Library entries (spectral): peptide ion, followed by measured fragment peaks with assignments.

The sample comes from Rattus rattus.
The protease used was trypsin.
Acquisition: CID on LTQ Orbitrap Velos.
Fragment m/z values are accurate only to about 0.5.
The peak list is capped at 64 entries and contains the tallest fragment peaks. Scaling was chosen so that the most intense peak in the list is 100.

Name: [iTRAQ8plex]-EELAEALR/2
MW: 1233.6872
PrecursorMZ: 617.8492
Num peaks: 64
175.1 5 y1
201.1 11
203.2 4
219.2 6
274.3 9
342.3 4 y3-NH3
359.3 27 y3
360.3 5 y3 13C
418.4 11
434.3 37 b1
435.3 4 b1 13C
451.3 7
488.3 6 y4
508.4 5
522.4 4
535.4 8 a2
547.4 4
559.3 18 y5
563.3 28 b2
564.3 6 b2 13C
590.5 6
623.5 5
648.5 4 a3
672.5 39 y6
673.4 9 y6 13C
675.4 4
676.4 19 b3
677.4 6 b3 13C
747.5 16 b4
774.8 5
783.5 9 y7-H2O
784.5 4
789.9 4
790.6 23
801.5 59 y7
802.5 21 y7 13C
848.6 5 a5
876.5 33 b5
877.5 12 b5 13C
912.5 12
913.6 6
930.5 100
931.5 44
947.5 24 b6
948.6 11 b6 13C
1014.5 7
1015.5 4
1016.6 21
1017.5 8
1060.7 10 b7
1061.6 6 b7 13C
1068.6 4
1070.6 5
1071.6 5
1072.6 5
1074.6 9
1075.6 6
1086.7 4
1088.7 12
1089.6 7
1090.6 11
1091.7 7
1092.6 18
1093.6 9
Match probability: 99%

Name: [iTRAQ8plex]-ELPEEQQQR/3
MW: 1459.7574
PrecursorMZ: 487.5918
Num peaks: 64
175.2 5 y1
227.2 6
281.5 3
290.3 3
303.3 8 y2
305.3 6
322.4 6
323.3 3
327.4 3
344.8 4 y5 2+
345.7 3
356.3 10
359.3 3
374.4 5
377.5 4
385.6 4
387.5 5
420.4 4
431.4 12 y3
432.4 6
434.4 22 b1
435.5 5 b1 13C
440.0 4
441.1 8
441.9 4
443.2 5
449.1 34
449.9 11
451.4 45
452.4 13
453.4 3
457.9 90 y7 2+
459.3 5
460.5 5
496.0 8
497.0 4
505.1 10
505.9 8
514.4 8 y8 2+
522.4 3
523.3 9
542.3 4
546.4 8
547.4 100 b2
548.4 12 b2 13C
559.3 15 y4
560.4 3 y4 13C
561.5 3
562.4 4
578.4 4
579.6 15
580.5 4
612.4 3
620.6 3
621.5 4
638.4 4
643.8 4
644.5 4 b3
651.4 3
688.4 15 y5
753.4 4
773.5 10 b4
817.4 3 y6
914.5 4 y7
Match probability: 99%

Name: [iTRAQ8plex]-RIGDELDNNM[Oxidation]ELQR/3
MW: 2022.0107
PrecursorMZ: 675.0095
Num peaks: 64
373.9 35 b4 2+
406.3 4
416.4 6 y3
424.3 4
438.3 19 b5 2+
444.3 4
451.4 11
494.9 12 b6 2+
503.9 8
522.4 7
543.2 3
545.2 4
552.4 100 b7 2+
553.3 6
564.5 4
600.9 5
606.4 4
609.3 7
610.2 7
624.7 5
625.6 3
628.4 7
629.4 4
630.4 5
631.5 3
639.3 3 y10 2+
642.1 5
646.9 3
648.2 28
679.5 3
708.0 4
730.7 3
742.4 9
746.4 6 b4
751.3 3
763.9 4
765.3 4
772.6 6
787.6 7
789.5 3
804.7 6
806.5 5 y6
807.6 5
829.3 3
856.5 31
857.4 14
858.5 7
859.7 3
875.6 6 b5
893.2 4
903.4 3
920.5 20 y7
921.5 10 y7 13C
922.4 3
931.6 3
935.7 3
940.3 3
971.5 8 b6-NH3
972.6 3 b6-NH3 13C
988.7 8 b6
1018.6 3
1035.5 5 y8
1044.6 4
1213.7 4
Match probability: 99%

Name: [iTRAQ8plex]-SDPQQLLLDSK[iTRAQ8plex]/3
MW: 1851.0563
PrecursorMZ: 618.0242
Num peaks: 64
201.2 2
203.2 1
219.2 4
305.3 2
354.3 2
374.6 3
404.4 2
430.9 16 b5 2+
431.9 2
435.3 2
451.4 28 y1
452.4 4 y1 13C
473.2 2
478.8 6
487.4 100 b6 2+
495.5 6
496.6 2
502.3 3
505.3 2
507.3 10 b2
535.1 2
538.4 27 y2
539.3 4 y2 13C
543.9 86 b7 2+
544.9 4
552.2 3
591.7 2
635.4 10 y3-H2O
636.4 2 y3-H2O 13C
652.4 4
653.4 61 y3
654.4 10 y3 13C
657.8 2
658.5 2
673.7 2
701.6 26 b10 2+
730.6 3
732.5 4 b4
748.6 10 y4-H2O
749.5 4
750.4 2
765.7 3
766.5 36 y4
767.5 9 y4 13C
774.5 10
775.1 9
808.6 2
815.7 2
816.7 3
817.7 6
839.3 2
860.5 14 b5
861.5 5 b5 13C
862.5 2
863.5 2
876.5 2
879.6 7 y5
880.6 3 y5 13C
973.6 22 b6
974.6 7
1086.7 10 b7
1087.6 4 b7 13C
1199.7 4 b8
1200.7 2 b8 13C
Match probability: 99%

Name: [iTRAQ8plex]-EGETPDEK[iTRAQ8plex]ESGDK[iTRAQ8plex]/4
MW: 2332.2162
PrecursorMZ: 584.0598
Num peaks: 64
201.2 9
219.2 6
305.3 6
361.4 14
387.7 8
388.4 7
420.3 11 y5 2+
434.4 16 b1
451.4 29 y1
452.5 18
458.4 7
469.4 6
493.1 20
495.7 6
496.4 6
499.1 9
519.4 8
522.6 6
526.4 6
530.3 55
530.9 23
532.2 15 b7 2+
532.9 13
535.4 5
536.2 19
537.4 5
538.5 100 y9 3+
542.2 14
546.4 8
548.4 6 y2-H2O
551.5 7
552.7 7
553.5 6
620.4 32 b3
621.4 7 b3 13C
622.4 9
623.4 40 y3
624.4 10 y3 13C
628.4 11
636.6 12 y6 2+
677.3 34
689.4 6
692.5 6
701.2 6 y7 2+
703.4 11 b4-H2O
704.4 7
705.2 9
706.0 12
710.5 28 y4
711.5 7 y4 13C
720.7 6
721.4 61 b4
722.4 17 b4 13C
723.5 7
747.8 13
748.6 8
758.6 7 y8 2+
794.5 11
797.8 6
798.6 6
807.2 56 y9 2+
808.1 8
812.7 19 b9 2+
839.5 10 y5
Match probability: 99%